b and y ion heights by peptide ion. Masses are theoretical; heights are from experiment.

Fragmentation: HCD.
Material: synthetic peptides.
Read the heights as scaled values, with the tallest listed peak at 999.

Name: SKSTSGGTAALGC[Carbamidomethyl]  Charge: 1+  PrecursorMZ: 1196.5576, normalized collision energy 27
349.154 60 y3
420.191 40 y4
491.228 50 y5
548.267 40 b6
605.289 70 b7
649.297 40 y7
706.337 220 b8
777.374 370 b9
793.351 80 y9
848.411 629 b10
894.399 60 y10
961.495 999 b11
981.431 90 y11
1018.516 340 b12

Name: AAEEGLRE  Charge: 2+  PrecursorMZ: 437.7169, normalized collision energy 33
143.081 460 b2
148.060 40 y1
237.637 10 y4++
272.124 80 b3
304.162 190 y2
417.246 60 y3
474.267 929 y4
603.310 899 y5
732.352 999 y6
803.389 260 y7

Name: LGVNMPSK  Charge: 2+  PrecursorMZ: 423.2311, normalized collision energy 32
147.113 340 y1
171.113 170 b2
234.145 110 y2
270.181 20 b3
331.198 999 y3
384.224 20 b4
462.238 180 y4
576.281 260 y5
675.349 170 y6
732.371 699 y7

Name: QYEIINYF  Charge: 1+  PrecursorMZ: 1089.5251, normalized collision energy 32
292.129 400 b2
329.150 60 y2
421.172 999 b3
534.256 190 b4

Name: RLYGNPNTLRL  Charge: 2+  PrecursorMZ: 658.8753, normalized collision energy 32
132.102 110 y1
270.192 110 b2
288.203 90 y2
401.287 90 y3
408.212 90 b7++
433.256 80 b3
458.735 380 b8++
490.277 160 b4
580.825 140 y10++
593.328 999 b10++
604.320 979 b5
701.373 80 b6
713.430 609 y6
815.416 390 b7
884.495 340 y8
916.464 509 b8
1029.548 410 b9
1047.558 829 y9
1160.642 480 y10

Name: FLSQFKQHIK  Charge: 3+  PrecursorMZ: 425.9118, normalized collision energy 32
147.113 509 y1
260.197 240 y2
261.160 60 b2
397.256 190 y3
400.742 100 y6++
464.772 40 y7++
508.288 999 y8++
525.314 170 y4
564.830 410 y9++
653.409 300 y5
800.478 589 y6
928.536 40 y7
1015.568 40 y8

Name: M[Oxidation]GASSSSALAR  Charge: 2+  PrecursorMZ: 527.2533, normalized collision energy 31
175.119 70 y1
205.064 549 b2
246.156 60 y2
276.101 390 b3
359.240 60 y3
363.133 80 b4
389.706 10 y8++
430.277 80 y4
450.165 20 b5
517.309 250 y5
604.341 380 y6
691.373 440 y7
778.405 999 y8
808.351 10 b9
849.442 230 y9
906.464 220 y10

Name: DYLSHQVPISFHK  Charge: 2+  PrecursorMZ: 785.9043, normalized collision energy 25
147.113 50 y1
279.098 200 b2
284.172 210 y2
392.182 80 b3
431.240 80 y3
479.214 50 b4
518.272 150 y4
546.801 330 y9++
590.317 360 y10++
616.273 130 b5
631.356 20 y5
646.859 200 y11++
712.852 260 b12++
728.409 999 y6
744.331 370 b6
827.477 310 y7
843.400 749 b7
940.452 10 b8
955.536 220 y8
1053.536 90 b9
1092.595 150 y9
1140.568 40 b10
1179.627 160 y10
1287.637 150 b11
1292.711 20 y11
1424.696 40 b12

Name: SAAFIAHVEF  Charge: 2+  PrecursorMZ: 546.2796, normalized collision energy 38
159.076 999 b2
166.086 310 y1
230.114 420 b3
377.182 50 b4
490.266 10 b5
531.256 210 y4
561.303 10 b6
602.293 120 y5
698.362 40 b7
715.377 100 y6
797.430 20 b8
862.446 50 y7
926.473 10 b9
933.483 40 y8

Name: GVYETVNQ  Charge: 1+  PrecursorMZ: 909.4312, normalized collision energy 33
147.076 230 y1
157.097 70 b2
261.119 999 y2
320.160 480 b3
360.188 110 y3
449.203 220 b4
550.251 410 b5
649.319 90 b6